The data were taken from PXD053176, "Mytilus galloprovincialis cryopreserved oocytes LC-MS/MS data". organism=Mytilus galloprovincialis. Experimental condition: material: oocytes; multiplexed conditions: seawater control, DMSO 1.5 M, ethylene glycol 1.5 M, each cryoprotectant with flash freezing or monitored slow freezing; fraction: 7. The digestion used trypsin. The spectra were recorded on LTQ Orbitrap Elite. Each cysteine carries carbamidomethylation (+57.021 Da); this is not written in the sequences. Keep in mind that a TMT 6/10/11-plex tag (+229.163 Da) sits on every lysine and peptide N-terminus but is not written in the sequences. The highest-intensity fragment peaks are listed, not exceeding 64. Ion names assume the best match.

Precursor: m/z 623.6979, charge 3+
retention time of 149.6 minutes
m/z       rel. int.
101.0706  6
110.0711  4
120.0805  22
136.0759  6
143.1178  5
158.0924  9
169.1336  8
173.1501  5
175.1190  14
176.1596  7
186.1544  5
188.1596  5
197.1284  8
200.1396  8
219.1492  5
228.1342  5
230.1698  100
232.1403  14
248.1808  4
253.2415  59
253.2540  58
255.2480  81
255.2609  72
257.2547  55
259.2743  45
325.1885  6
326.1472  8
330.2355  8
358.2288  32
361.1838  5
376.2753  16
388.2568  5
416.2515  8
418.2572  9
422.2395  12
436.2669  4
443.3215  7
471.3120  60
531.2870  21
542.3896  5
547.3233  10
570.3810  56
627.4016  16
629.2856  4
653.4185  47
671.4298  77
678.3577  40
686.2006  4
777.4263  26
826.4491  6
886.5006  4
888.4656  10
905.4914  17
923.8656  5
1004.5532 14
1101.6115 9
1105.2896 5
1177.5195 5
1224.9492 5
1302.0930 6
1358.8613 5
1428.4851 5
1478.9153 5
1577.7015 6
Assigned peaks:
  175.1190 y1
  232.1403 y2
  361.1838 y3
  531.2870 y5
  678.3577 y6
  777.4263 y7
  905.4914 y8
  1004.5532 y9
  1101.6115 y10
  358.2288 b1
  471.3120 b2
  570.3810 b3
  671.4298 b4
  158.0924 y1-NH3
  888.4656 y8-NH3
  653.4185 b4-H2O
  330.2355 a1
  443.3215 a2
  542.3896 a3
  169.1336 int(PV-CO)
  197.1284 int(PV)
  200.1396 int(VQ-CO)
  228.1342 int(VQ)
  325.1885 int(PVQ)
  422.2395 int(PPVQ)
  101.0706 Q immonium
  120.0805 F immonium
  230.1698 intact tag
Shortlist:
#1 QLVTPPVQVFGIEGR (confident, 99%)
PTMs: only the fixed ones | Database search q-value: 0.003 | Peptide ends: one end was not made by the enzyme